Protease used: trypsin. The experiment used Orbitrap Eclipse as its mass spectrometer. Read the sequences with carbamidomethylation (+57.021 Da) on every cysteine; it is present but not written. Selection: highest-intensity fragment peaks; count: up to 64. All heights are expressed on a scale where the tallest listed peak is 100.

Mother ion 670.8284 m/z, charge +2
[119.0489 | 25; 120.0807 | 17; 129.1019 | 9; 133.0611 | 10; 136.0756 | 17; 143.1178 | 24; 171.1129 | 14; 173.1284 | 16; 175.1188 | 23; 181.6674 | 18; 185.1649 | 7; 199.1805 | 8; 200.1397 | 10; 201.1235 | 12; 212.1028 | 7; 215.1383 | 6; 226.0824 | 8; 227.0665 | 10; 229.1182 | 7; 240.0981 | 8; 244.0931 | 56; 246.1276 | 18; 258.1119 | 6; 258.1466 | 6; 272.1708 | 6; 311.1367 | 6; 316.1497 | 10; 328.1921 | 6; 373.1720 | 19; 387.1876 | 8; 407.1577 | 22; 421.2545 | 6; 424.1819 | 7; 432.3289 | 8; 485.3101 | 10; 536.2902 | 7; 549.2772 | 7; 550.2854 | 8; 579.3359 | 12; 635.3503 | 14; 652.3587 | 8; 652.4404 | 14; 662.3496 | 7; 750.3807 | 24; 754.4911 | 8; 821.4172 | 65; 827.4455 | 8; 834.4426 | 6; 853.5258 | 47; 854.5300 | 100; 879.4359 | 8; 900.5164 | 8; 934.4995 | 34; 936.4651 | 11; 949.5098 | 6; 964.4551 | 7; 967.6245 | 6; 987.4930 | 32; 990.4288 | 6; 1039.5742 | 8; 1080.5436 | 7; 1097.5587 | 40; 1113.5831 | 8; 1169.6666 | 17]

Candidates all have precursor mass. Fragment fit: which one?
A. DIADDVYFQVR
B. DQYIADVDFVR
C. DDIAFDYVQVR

Result: B, DQYIADVDFVR. The b and y ion matches total 2 for A, 11 for B and 1 for C.

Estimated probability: 99%
Fragment assignments: 120.08: immonium F | 136.08: immonium Y | 175.12: y1 | 226.08: b2-H2O | 227.07: b2-NH3 | 244.09: b2 | 407.16: b3 | 421.25: y3 | 536.29: y4 | 549.28: y9 2+ | 635.35: y5 | 750.38: y6 | 821.42: y7 | 934.50: y8 | 1080.54: y9-NH3 | 1097.56: y9